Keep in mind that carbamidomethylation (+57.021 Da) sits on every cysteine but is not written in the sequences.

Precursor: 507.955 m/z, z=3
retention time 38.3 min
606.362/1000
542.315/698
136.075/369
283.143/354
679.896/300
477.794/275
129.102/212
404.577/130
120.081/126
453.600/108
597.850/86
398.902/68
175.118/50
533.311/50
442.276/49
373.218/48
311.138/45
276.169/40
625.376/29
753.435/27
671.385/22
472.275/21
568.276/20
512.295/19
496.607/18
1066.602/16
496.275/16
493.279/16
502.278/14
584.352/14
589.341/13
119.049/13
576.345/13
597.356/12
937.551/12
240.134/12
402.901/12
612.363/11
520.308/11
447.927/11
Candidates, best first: {"YFKEALQLRPTR": "99%"}
Modified residues: none
Elemental formula: C70H112N20O18
Theoretical neutral mass: 1520.8463 Da
Source protein: tRNA 2'-phosphotransferase 1 (TRPT1, Q86TN4)
Species: Homo sapiens
Observed mass: 1520.843 Da
Order not fixed by the main ion series: L6-R9, P10-T11
Peak assignments: 606.36 y10 2+ | 542.32 y9 2+ | 136.08 immonium Y | 283.14 a2 | 679.90 y11 2+ | 477.79 y8 2+ | 404.58 y10 3+ | 120.08 immonium F | 453.60 y11 3+ | 597.85 y10-NH3 2+ | 175.12 y1 | 533.31 y9-H2O 2+ | 442.28 y7 2+ | 373.22 y3 | 311.14 b2 | 276.17 internal FK | 625.38 y5-NH3 | 753.44 y6-NH3 | 671.39 y11-NH3 2+ | 568.28 b4 | 512.30 y4-NH3 | 1066.60 y9-NH3 | 502.28 p-NH3 3+ | 597.36 y10-H2O 2+ | 937.55 y8-NH3

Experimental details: organism=Homo sapiens. enzyme=trypsin. Fragmentation was carried out by HCD.